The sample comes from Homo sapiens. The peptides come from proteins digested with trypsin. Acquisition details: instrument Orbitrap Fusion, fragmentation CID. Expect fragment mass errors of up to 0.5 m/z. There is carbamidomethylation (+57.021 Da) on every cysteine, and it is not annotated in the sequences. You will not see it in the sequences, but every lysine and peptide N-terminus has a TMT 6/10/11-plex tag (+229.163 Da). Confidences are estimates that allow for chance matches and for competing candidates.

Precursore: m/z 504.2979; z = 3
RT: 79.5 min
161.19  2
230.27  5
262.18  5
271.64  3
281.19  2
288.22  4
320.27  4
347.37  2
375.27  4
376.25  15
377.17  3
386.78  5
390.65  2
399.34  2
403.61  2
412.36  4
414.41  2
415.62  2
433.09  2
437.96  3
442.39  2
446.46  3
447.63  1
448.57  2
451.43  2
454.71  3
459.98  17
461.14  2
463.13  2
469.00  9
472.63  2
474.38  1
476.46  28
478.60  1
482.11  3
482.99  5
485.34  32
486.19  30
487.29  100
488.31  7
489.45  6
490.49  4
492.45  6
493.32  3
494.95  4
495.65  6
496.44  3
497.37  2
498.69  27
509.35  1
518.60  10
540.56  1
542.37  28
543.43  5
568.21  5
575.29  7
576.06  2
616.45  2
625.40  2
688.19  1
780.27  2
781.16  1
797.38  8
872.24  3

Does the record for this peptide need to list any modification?
No modification to report.

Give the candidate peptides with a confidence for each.
LAQPPSLVVDSR
Assignment confidence: 99%
Runners-up: none

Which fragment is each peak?
m/z 262.18: y2
m/z 412.36: b6²⁺
m/z 414.41: b2
m/z 459.98: b7-H2O²⁺
m/z 469.00: b7²⁺
m/z 476.46: y4 or y9-H2O²⁺
m/z 485.34: y9²⁺
m/z 498.69: precursor-H2O³⁺
m/z 518.60: b8²⁺
m/z 542.37: b3
m/z 543.43: b3 M+1
m/z 575.29: y5
m/z 625.40: b10²⁺

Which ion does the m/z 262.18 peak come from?
The ion observed at m/z 262.18 is y2. It represents the last 2 residues (SR), charge 1+.

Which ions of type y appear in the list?
y2, y5 and y9.

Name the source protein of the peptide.
E3 ubiquitin-protein ligase RNF31 (RNF31, Q96EP0), residues 378 to 389.